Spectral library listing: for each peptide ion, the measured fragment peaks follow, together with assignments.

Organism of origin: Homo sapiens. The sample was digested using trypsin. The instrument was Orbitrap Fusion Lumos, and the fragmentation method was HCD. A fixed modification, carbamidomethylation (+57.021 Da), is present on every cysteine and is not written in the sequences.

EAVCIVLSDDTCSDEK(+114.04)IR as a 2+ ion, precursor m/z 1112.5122
174.3796 5
175.1187 6 y1+
178.2068 54
178.2267 54
201.0891 10 b2+
225.7318 6
258.4826 7
274.1222 11 internal CI
338.1165 7
373.1905 15 internal VCI
374.1993 7
460.1849 14 b4+
474.2001 10
482.2614 16
512.3777 7
573.2724 24 b5+
654.3345 11 b6-H2O+
659.3820 12 y4+
672.3414 16 b6+
861.4503 10 y6+
1104.5114 8 y8-H2O+
1122.5193 11 y8+
1237.5518 15 y9+
1238.5494 15 y9+ M+1
1352.5819 20 y10+
1439.6036 100 y11+
1534.6790 9 y12-H2O+
1552.6970 71 y12+
1651.7593 44 y13+
1653.7793 14
1764.8292 12 y14+
Confidence: 99%

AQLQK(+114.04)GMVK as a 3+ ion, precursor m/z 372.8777
115.0499 19
129.1019 59 y1-H2O+
130.0860 54 y1-NH3+
131.1177 16
141.1020 20
147.1126 86 y1+
166.0497 26
175.1187 12
178.2165 12
183.0763 58 b2-NH3+
187.1440 25
197.1284 25
200.1029 100 b2+
216.1130 30
225.1235 18
242.1501 24 internal QL
246.1811 45 y2+
285.0098 23
286.0107 30
287.0077 35
310.1838 21
313.1867 15 b3+
337.1909 13
353.1844 12
355.0705 12
356.0714 23
357.0685 32
365.7010 42
377.2217 13 y3+
413.2379 14
417.2218 26
434.2437 89 y4+
486.2759 12
530.3032 61
562.3392 21
619.3604 31
631.3528 47
676.3815 36 y5+
787.4158 19 y6-NH3+
804.4491 14
Confidence: 99%

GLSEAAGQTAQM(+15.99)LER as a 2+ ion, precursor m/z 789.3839
136.0749 15
147.1125 15
175.1181 14 y1+
178.2120 87
178.2310 10
199.0706 11
217.0812 20
240.1328 14 b3-H2O+
249.1599 38
288.1187 30 internal SEA
350.1353 16
392.1806 35
398.1693 19
398.5438 12
440.2212 11
468.2910 18
561.7902 11
651.8442 20
692.3323 11 y5+
699.3904 14
710.4313 21
732.8832 19
763.3781 24 y6+
800.4283 19 y7-CH4SO+
823.5179 21
864.4268 40 y7+
952.5576 41
985.5031 66 y9-CH4SO+
992.4848 26 y8+
1009.9830 16
1010.4886 24
1049.5031 100 y9+
1056.5308 36
1057.5483 12
1115.6163 39
1120.5426 74 y10+
1127.5764 14 y11-CH4SO+
1186.6526 19
1191.5774 45 y11+
1301.6787 50
Confidence: 99%

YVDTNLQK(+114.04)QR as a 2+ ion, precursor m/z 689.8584
130.7910 5
136.0753 60 imm(Y)
143.7443 4
168.4961 5
175.1179 17 y1+
178.2030 12
178.2219 45
179.1068 6
217.0808 8 internal DT
235.1440 89 a2+
239.8902 6
263.1391 26 b2+
264.1458 7
303.1790 15 y2+
331.1237 11 internal DTN
378.1683 11 b3+
444.2044 6
545.3163 18 y3+
550.2892 10
559.2950 7
656.3547 10
673.3745 48 y4+
681.3506 12 precursor-NH3++
786.4579 22 y5+
787.2996 7
900.5013 32 y6+
957.8665 6
1001.5488 30 y7+
1098.5725 11 y8-H2O+
1099.5549 20 y8-NH3+
1116.5754 100 y8+
1216.6460 10
Confidence: 99%